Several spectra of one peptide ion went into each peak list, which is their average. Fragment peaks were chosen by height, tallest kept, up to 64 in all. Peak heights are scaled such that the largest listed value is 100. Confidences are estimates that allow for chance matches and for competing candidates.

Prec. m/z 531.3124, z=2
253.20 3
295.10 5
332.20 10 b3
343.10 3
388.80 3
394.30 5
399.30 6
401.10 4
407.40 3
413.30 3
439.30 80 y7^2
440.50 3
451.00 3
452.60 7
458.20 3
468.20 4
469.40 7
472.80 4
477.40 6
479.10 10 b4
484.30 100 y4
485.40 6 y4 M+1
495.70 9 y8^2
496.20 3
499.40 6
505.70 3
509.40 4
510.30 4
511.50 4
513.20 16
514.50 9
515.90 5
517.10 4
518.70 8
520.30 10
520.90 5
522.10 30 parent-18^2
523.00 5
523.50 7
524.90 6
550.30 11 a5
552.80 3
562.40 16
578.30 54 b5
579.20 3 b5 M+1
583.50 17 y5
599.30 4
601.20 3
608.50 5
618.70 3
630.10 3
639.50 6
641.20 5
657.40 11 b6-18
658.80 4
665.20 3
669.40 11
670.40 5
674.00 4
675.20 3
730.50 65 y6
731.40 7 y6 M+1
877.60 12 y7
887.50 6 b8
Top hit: ALM[+15.9949]FVPLVR
Probability: 99%
Other possibilities: none
Theoretical neutral mass: 1060.6103 Da | Bond coverage: 6 of 8 | Protein match: Small ribosomal subunit protein uS5m (mrp5, Q10234) | Organism: Schizosaccharomyces pombe

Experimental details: The sample was obtained from Schizosaccharomyces pombe. Peptides were fragmented with CID. Low-resolution MS/MS; allow 0.5 m/z on fragment masses.